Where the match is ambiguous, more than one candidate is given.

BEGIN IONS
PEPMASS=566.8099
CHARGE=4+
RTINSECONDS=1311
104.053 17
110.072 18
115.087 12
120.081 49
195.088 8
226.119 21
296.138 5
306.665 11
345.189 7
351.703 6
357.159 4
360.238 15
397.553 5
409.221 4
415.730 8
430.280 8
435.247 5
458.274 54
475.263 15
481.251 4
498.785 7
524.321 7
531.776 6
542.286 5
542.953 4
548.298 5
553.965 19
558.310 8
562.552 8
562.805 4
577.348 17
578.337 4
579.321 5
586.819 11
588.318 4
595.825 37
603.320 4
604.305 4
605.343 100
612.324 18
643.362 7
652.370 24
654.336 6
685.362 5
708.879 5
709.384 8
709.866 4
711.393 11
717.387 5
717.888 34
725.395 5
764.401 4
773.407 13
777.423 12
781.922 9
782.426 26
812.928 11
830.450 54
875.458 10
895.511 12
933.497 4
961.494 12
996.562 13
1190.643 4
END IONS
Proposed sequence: RSTIFPQMIGHTLAVHDGRK - 0.50; or RSTIFPQMIGHTIAVHDGRK - 0.50
Peak identities (top candidate): {"immonium M": 104.053, "immonium H": 110.072, "immonium F": 120.081, "int. GH": 195.088, "int. PQ": 226.119, "int. GHT": 296.138, "y5 2+": 306.665, "b3": 345.189, "b6 2+": 351.703, "int. PQM": 357.159, "y3": 360.238, "y11 3+": 397.553, "int. IGHT": 409.221, "b7 2+": 415.730, "a4": 430.280, "y12 3+": 435.247, "b4": 458.274, "y4": 475.263, "b8 2+": 481.251, "y9 2+": 498.785, "y15 3+": 553.965, "y10-H2O 2+": 558.310, "precursor-NH3 4+": 562.552, "precursor-NH3 4+ isotope": 562.805, "a5": 577.348, "y11-H2O 2+": 586.819, "b5-NH3": 588.318, "y11 2+": 595.825, "b5": 605.343, "y5": 612.324, "y12-H2O 2+": 643.362, "y12 2+": 652.370, "b12 2+": 685.362, "y13-H2O 2+": 708.879, "y13-H2O 2+ isotope": 709.384, "y6": 711.393, "y13 2+": 717.888, "y14-NH3 2+": 773.407, "b14 2+": 777.423, "y14 2+": 781.922, "y7": 782.426, "b7": 830.450, "y8": 895.511, "a8": 933.497, "b8": 961.494, "y9": 996.562, "y11": 1190.643}

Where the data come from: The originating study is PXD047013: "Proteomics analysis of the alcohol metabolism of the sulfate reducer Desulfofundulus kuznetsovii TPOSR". Species of origin: Desulfofundulus sp. TPOSR. Conditions of this sample: strain: TPOSR (DSM 110707); genome: GCF_011393055.1; material: cells; treatment: lactate (20 mM) as electron donor; time: mid-exponential phase. Digestion enzyme: trypsin. Setup: Orbitrap Exploris 480, HCD.